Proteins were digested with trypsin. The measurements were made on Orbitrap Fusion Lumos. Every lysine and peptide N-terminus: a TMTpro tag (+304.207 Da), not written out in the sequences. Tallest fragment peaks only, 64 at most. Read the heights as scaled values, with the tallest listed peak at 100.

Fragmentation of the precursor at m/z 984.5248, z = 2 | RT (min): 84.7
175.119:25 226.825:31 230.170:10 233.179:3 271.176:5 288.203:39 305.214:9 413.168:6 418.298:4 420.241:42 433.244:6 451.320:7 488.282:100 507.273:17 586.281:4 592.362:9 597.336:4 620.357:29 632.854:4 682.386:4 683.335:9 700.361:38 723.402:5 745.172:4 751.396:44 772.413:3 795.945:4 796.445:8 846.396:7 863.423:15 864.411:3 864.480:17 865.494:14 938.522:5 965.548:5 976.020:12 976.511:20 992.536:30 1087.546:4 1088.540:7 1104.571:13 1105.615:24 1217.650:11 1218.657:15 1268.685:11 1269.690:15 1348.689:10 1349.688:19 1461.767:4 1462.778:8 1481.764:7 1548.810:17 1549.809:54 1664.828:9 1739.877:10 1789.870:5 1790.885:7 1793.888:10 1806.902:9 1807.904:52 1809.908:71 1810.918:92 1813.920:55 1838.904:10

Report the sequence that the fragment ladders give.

The precursor, m/z 984.5248 with charge state 2+, has neutral mass 1967.035 Da.

y series, C-terminal end first, starting from the mass of water plus a proton (19.018):
y1 175.119: +156.101 = R
y2 288.203: +113.084 = L/I
y4 488.282: +200.079 = a gap (could be A + E, or C + P, in either order)
y6 700.361: +212.079 = a gap (could be D + P, in either order)
y7 863.423: +163.062 = Y
y8 976.511: +113.088 = L/I
y9 1104.571: +128.060 = Q
y10 1217.650: +113.079 = L/I
y11 1348.689: +131.039 = M
y12 1461.767: +113.078 = L/I
y13 1548.810: +87.043 = S
MH+ exceeds the last y ion by 419.23, corresponding to D with the terminal +304.21

In the b series, reading runs from the N-terminus and begins at a proton (1.007):
b1 420.241: +419.234 = D with the terminal +304.21
b2 507.273: +87.032 = S
b3 620.357: +113.084 = L/I
b4 751.396: +131.039 = M
b5 864.480: +113.084 = L/I
b6 992.536: +128.056 = Q
b7 1105.615: +113.079 = L/I
b8 1268.685: +163.070 = Y

Result: DSLMLQLY[212.079][200.079]LR, incomplete where a mass is shown. I and L are not distinguished.

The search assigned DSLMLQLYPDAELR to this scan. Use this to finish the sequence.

PD weighs 212.080, for the gap of 212.079.
AE weighs 200.080, for the gap of 200.079.
Peptide mass: 1967.036 Da (calculated).

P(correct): 99%
Peak annotations:
175.119 y1
271.176 y2-NH3
288.203 y2
305.214 cleaved tag
413.168 int(PDAE)
420.241 b1
488.282 y4
507.273 b2
586.281 y5-NH3
592.362 a3
620.357 b3
683.335 y6-NH3
700.361 y6
723.402 a4
751.396 b4
846.396 y7-NH3
863.423 y7
864.480 b5
976.511 y8
992.536 b6
1087.546 y9-NH3
1104.571 y9
1105.615 b7
1217.650 y10
1218.657 y10+i
1268.685 b8
1269.690 b8+i
1348.689 y11
1461.767 y12
1548.810 y13